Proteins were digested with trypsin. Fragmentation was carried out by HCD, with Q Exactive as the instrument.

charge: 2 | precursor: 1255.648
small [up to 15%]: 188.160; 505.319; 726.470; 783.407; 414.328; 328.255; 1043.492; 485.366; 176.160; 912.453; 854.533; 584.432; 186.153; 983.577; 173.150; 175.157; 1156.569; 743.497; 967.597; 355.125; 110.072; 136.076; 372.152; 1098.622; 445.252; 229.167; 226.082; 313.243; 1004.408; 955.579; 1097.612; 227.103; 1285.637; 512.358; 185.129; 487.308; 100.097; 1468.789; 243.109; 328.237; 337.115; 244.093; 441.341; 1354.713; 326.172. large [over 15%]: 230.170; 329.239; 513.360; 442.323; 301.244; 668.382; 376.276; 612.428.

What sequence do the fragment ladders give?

Precursor neutral mass is 2509.281 Da (m/z 1255.648, charge state 2+).

For the y series, read from the C-terminus and start from water plus a proton (19.018):
y1 376.276: +357.258 = K(+229.16)
y2 505.319: +129.043 = E
y3 668.382: +163.063 = Y
y4 783.407: +115.025 = D
y5 912.453: +129.046 = E
y6 1043.492: +131.039 = M
y7 1156.569: +113.077 = L/I
MH+ minus the last y ion: 1353.72 = an open gap

From a start of one proton (1.007), the b ions read from the N-terminal end:
b1 329.239: +328.232 = V with the terminal +229.16
b2 442.323: +113.084 = L/I
b3 513.360: +71.037 = A
b4 612.428: +99.068 = V
b5 726.470: +114.042 = N
b6 854.533: +128.063 = Q
b7 983.577: +129.044 = E
b8 1097.612: +114.035 = N
b10 1354.713: +257.101 = a gap that could be A + W, or C(+57.02) + P, or E + Q

Together the steps give (+229.16)-VLAVNQEN<257.101>LMEDYEK(+229.16), with each open stretch written as its mass. L stands for leucine or isoleucine, which have the same mass.

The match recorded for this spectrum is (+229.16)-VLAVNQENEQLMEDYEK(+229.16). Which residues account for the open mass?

EQ accounts for the 257.101 gap (calc. 257.101).
Total: 2509.278 Da calculated, 2509.281 Da from the precursor.

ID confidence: 0.99
Matched peaks: 136.076 imm Y; 185.129 int(LA); 226.082 int(EN-H2O); 230.170 tag ion; 243.109 int(NQ); 244.093 int(EN); 301.244 a1; 329.239 b1; 372.152 int(NQE); 376.276 y1; 414.328 a2; 442.323 b2; 485.366 a3; 487.308 y2-H2O; 505.319 y2; 513.360 b3; 584.432 a4; 612.428 b4; 668.382 y3; 726.470 b5; 783.407 y4; 854.533 b6; 912.453 y5; 955.579 a7; 983.577 b7; 1043.492 y6; 1097.612 b8; 1098.622 b8 13C; 1156.569 y7; 1354.713 b10